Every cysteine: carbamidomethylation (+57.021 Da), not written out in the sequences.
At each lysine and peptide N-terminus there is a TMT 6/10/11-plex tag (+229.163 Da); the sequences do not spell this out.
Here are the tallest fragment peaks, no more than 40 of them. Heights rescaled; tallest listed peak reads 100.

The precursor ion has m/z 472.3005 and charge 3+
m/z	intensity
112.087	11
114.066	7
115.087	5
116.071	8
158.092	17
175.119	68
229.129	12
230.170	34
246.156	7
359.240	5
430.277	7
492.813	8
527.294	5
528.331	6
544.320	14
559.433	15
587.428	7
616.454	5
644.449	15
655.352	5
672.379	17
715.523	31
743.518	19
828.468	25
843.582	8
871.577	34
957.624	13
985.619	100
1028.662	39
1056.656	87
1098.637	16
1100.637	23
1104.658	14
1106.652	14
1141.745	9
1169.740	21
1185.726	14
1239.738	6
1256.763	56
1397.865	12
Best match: KGVQNAIAR
How sure: 0.99
Modified residues: only the fixed ones; Formula: C56[13C]8H113N17[15N]2O16; Monoisotopic mass: 1413.8822 Da; Mass error: -1.8 ppm; Intensity explained: 77%; Bonds covered: 8 of 8; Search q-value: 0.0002; Measured neutral mass: 1413.880 Da
Peak identities: immonium R-NH3 at 112.087, y1-NH3 at 158.092, y1 at 175.119, y2-NH3 at 229.129, tag ion at 230.170, y2 at 246.156, y3 at 359.240, y4 at 430.277, y5-NH3 at 527.294, y5 at 544.320, a1 at 559.433, b1 at 587.428, a2 at 616.454, b2 at 644.449, y6-NH3 at 655.352, y6 at 672.379, a3 at 715.523, b3 at 743.518, y8 at 828.468, a4 at 843.582, b4 at 871.577, a5 at 957.624, b5 at 985.619, a6 at 1028.662, b6 at 1056.656, a7 at 1141.745, b7 at 1169.740

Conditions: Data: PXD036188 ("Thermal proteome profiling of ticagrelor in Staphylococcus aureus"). Sample: Staphylococcus aureus. Recorded for this sample: tmt mix: ticagrelor doses and temperatures (2D thermal proteome profiling). Proteolysis: trypsin. The mass spectrometer was Q Exactive.